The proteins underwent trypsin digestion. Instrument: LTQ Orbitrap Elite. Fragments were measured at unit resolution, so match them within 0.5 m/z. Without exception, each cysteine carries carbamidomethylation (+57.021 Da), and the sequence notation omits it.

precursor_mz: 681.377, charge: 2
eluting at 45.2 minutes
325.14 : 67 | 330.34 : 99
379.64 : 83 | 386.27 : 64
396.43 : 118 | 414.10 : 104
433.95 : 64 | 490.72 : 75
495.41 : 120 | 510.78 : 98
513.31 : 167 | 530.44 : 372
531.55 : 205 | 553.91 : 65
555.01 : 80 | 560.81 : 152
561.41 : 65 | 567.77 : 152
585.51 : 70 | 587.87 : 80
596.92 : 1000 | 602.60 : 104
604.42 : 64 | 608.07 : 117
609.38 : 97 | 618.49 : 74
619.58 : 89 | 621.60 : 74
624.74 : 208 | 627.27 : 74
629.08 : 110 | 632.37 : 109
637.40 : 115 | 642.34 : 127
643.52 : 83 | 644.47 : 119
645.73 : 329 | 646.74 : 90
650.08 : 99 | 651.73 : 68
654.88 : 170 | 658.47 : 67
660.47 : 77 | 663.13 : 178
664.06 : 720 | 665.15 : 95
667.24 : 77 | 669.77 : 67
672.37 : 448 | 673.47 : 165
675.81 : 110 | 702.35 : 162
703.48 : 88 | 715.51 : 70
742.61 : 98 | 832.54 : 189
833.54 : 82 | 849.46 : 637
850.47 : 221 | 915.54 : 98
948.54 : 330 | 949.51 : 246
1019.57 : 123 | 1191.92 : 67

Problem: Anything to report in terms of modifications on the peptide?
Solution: No modification to report.

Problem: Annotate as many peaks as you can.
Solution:
mz,ion
849.46,y8
672.37,precursor-H2O^2
530.44,y5
948.54,y9
949.51,y9 13C
850.47,y8 13C
513.31,b6
702.35,y7
560.81,y11^2
642.34,b7-H2O
1019.57,y10
495.41,b6-H2O
632.37,a7
703.48,y7 13C
660.47,b7
627.27,y6-H2O
325.14,b4-H2O
386.27,a5

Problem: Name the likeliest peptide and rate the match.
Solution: GIATAVFGDPSKAK - 0.99

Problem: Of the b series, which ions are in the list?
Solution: b6 and b7.

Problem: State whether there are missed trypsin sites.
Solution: 1, after K12.